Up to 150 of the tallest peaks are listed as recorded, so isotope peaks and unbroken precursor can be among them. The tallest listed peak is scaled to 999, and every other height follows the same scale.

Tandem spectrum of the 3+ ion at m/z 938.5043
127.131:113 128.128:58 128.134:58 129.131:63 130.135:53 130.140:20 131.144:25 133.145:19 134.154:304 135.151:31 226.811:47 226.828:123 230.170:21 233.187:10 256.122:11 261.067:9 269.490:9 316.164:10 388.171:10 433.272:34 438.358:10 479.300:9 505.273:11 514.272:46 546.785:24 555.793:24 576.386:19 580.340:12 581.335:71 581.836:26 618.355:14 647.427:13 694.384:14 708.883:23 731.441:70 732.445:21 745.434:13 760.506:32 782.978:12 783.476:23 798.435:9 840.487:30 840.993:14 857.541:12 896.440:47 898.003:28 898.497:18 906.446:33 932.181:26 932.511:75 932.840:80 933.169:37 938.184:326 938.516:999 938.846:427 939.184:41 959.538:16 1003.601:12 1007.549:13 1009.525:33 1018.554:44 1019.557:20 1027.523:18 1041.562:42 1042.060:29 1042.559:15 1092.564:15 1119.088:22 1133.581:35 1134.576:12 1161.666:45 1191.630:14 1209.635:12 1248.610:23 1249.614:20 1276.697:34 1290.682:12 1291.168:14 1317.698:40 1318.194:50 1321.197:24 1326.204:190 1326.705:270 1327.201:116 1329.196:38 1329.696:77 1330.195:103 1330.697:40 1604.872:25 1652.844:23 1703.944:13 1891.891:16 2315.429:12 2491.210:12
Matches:
#1 [+304.2071]-QFNSDITVTNLDGTGK[+304.2071]PANGR, very strong, 99%
Modifications: a TMTpro tag on the N-terminus and a TMTpro tag on K16
Formula: C108[13C]14H199N31[15N]4O40
Precursor mass error: -1.9 ppm
Measured neutral mass: 2812.491 Da
Assigned peaks: 127.131 reporter ion | 128.128 reporter ion | 128.134 reporter ion | 129.131 reporter ion | 130.135 reporter ion | 130.140 reporter ion | 131.144 reporter ion | 133.145 reporter ion | 134.154 reporter ion | 135.151 reporter ion | 433.272 b1 | 514.272 y5 | 580.340 b2 | 581.335 y9^2+ | 581.836 y9^2+ M+1 | 694.384 b3 | 896.440 b5 | 932.511 parent-18^3+ | 932.840 parent-18^3+ M+1 | 933.169 parent-18^3+ M+2 | 959.538 y16^2+ | 1003.601 y7 | 1009.525 b6 | 1092.564 b7-18 | 1161.666 y9 | 1191.630 b8-18 | 1209.635 b8 | 1276.697 y10 | 1604.872 y13 | 1652.844 b12 | 1703.944 y14

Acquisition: Digestion: trypsin. Spectra were acquired on Orbitrap Fusion Lumos.